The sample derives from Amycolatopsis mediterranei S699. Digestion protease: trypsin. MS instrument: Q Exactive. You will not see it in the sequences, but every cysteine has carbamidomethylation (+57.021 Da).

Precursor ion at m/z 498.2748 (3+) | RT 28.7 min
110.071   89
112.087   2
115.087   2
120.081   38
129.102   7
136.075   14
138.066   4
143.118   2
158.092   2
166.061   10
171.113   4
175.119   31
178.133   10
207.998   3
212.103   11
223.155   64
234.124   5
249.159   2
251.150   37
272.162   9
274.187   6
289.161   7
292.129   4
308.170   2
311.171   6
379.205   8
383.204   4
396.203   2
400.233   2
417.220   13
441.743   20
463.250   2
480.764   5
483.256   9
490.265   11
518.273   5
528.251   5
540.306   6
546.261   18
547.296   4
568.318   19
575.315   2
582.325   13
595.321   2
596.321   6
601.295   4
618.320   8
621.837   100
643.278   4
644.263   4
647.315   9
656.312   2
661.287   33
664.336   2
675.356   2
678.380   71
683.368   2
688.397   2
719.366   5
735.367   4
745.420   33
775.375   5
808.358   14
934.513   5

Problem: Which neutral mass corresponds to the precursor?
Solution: 1491.803 Da, obtained as 3 × (m/z − 1.00728).

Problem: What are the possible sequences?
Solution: HIYQNLRPAPQR 0.99

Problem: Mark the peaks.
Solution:
y1	175.119
y3	400.233
y5	568.318
y9++	540.306
y10++	621.837
y11++	678.380
b2	251.150
b5	656.312
b7++	463.250
b9++	547.296
y1-NH3	158.092
y3-NH3	383.204
y8-NH3	934.513
b3-H2O	396.203
a2	223.155
internal YQ	292.129
Imm-H	110.071
Imm-R-NH3	112.087
Imm-Y	136.075